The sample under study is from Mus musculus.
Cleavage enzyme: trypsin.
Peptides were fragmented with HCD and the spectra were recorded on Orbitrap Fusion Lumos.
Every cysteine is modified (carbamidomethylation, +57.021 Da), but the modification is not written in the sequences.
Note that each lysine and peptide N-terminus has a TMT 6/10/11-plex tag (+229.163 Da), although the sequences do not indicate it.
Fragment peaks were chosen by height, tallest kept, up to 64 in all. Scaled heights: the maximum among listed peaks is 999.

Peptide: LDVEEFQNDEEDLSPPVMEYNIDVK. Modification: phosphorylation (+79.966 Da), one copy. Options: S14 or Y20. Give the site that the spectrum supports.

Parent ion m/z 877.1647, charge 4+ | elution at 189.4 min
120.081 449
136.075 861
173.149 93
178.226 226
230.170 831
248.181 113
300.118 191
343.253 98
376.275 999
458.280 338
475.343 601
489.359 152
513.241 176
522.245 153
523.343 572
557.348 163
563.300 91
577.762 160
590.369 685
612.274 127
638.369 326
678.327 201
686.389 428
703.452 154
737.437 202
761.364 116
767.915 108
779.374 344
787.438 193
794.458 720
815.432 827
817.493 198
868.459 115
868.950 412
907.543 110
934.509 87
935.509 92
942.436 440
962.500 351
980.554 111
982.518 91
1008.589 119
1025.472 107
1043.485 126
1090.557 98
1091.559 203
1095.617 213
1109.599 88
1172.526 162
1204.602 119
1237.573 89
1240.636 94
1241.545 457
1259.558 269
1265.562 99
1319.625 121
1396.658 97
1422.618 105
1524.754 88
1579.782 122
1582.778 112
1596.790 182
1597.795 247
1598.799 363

y6+ at 980.554, y7+ at 1109.599 and y8+ at 1240.636 will fit S14 but will not fit Y20. The modification is placed on S14, which gives LDVEEFQNDEEDLS(+79.97)PPVMEYNIDVK.

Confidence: confident, 99%
Explained peaks: y1+ (376.275) | immonium Y (136.075) | cleaved tag (230.170) | b5+ (815.432) | y3+ (590.369) | y2+ (475.343) | immonium F (120.081) | b4+ (686.389) | b6+ (962.500) | b2+ (458.280) | y5+ (817.493) | a5+ (787.438) | b3+ (557.348) | y4+ (703.452) | b9+ (1319.625) | b8+ (1204.602) | y6+ (980.554) | b1+ (343.253) | b7+ (1090.557) | y8+ (1240.636) | a6+ isotope (935.509) | y7+ (1109.599) | a6+ (934.509)